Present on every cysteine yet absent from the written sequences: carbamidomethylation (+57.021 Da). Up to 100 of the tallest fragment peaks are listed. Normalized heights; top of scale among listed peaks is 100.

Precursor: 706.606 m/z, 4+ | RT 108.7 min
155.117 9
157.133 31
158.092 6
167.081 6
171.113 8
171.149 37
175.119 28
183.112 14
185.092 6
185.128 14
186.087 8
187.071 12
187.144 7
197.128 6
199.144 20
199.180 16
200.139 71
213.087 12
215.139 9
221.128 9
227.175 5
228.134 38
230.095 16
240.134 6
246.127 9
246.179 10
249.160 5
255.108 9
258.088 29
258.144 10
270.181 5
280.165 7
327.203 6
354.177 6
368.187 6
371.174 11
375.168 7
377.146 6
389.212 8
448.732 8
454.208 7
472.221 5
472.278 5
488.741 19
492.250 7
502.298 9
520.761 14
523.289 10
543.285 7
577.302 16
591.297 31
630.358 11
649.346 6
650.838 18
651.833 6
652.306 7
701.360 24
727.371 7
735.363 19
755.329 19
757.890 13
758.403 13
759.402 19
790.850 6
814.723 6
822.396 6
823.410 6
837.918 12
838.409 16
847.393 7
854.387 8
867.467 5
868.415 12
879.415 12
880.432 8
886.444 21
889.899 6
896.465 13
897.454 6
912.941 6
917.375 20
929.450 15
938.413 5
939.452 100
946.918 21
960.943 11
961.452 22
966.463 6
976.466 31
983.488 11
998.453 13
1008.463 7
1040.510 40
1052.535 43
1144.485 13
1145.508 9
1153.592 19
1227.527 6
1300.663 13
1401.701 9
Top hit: ALSDRPSPDLPCLTFLGSHEQIVDR
Posterior probability: 0.99
Monoisotopic mass: 2822.4021 Da
Intensity explained: 46%
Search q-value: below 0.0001
Organism: Ruegeria pomeroyi
Precursor neutral mass: 2822.395 Da
Peak identities: 157.133 = a2, 158.092 = y1-NH3, 167.081 = int. PS-H2O, 171.113 = int. LG, 175.119 = y1, 185.092 = int. PS, 185.128 = b2, 187.144 = int. LT-CO, 197.128 = int. LT-H2O, 213.087 = int. PD, 215.139 = int. LT, 240.134 = int. LGS-H2O, 258.144 = int. LGS, 371.174 = int. LPC, 375.168 = int. CLT, 389.212 = y3, 448.732 = y7^2, 472.221 = int. PCLT, 492.250 = y8^2, 502.298 = y4, 520.761 = y9^2, 543.285 = b5, 577.302 = y10^2, 591.297 = y15^3, 630.358 = y5, 650.838 = y11^2, 701.360 = y12^2, 727.371 = b7, 759.402 = y6, 837.918 = y14^2, 880.432 = y23^3, 886.444 = y15^2, 896.465 = y7, 939.452 = b9, 966.463 = y8-NH3, 983.488 = y8, 1040.510 = y9, 1052.535 = b10, 1153.592 = y10, 1300.663 = y11, 1401.701 = y12

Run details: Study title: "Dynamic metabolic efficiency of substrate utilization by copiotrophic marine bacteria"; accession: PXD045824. The study's record names Alteromonas macleodii and Ruegeria pomeroyi DSS-3. Experimental condition: strain: DSS-3; material: cells; medium: acetate. Cleavage enzyme: trypsin. These spectra were measured on Orbitrap Fusion.